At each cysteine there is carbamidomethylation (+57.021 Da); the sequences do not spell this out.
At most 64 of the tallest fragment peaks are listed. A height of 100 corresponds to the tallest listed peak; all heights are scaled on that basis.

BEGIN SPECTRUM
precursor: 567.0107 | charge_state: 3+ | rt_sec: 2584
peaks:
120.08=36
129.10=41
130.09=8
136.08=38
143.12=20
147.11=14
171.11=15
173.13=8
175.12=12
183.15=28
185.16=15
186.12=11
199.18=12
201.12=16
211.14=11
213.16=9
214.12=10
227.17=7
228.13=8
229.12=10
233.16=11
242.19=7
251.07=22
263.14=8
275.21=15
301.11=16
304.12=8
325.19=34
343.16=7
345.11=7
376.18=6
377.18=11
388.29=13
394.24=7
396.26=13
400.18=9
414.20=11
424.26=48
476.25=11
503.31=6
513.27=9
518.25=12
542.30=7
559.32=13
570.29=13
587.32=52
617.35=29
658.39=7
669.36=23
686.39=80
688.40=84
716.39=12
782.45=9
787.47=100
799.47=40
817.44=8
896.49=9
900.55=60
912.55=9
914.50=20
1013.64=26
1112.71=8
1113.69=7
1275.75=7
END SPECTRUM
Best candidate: PLNVYVIIVANDLKK - 0.99
Modifications: none
Monoisotopic mass: 1698.0080 Da
Error: +1.3 ppm
Bond coverage: 12 of 14
Order taken from the database: P1-L2, A10-N11
Explained peaks: y1 (147.11) | y2 (275.21) | y3 (388.29) | y4 (503.31) | y6 (688.40) | y7 (787.47) | y7(2+) (394.24) | y8 (900.55) | y9 (1013.64) | y10 (1112.71) | b2 (211.14) | b3 (325.19) | b4 (424.26) | b5 (587.32) | b6 (686.39) | b7 (799.47) | b8 (912.55) | y1-H2O (129.10) | y1-NH3 (130.09) | b5-NH3 (570.29) | b6-NH3 (669.36) | b7-NH3 (782.45) | a2 (183.15) | a4 (396.26) | a5 (559.32) | int VA-CO (143.12) | int VA (171.11) | int VI-CO (185.16) | int NV-CO (186.12) | int II-CO (199.18) | int DL-CO (201.12) | int VI (213.16) | int NV (214.12) | int II (227.17) | int LN (228.13) | int DL (229.12) | int LK (242.19) | int VY (263.14) | int AND (301.11) | int NDL (343.16) | int NVY (377.18) | int VAND (400.18) | int ANDL (414.20) | int NVYV (476.25) | Y immonium (136.08)

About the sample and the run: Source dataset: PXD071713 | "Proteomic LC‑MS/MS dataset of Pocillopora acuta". organism=Pocillopora acuta. Sample conditions: material: whole larvae (pool of 10); time: planula larva. Proteins were cut into peptides with trypsin. Measured on Q Exactive HF (HCD).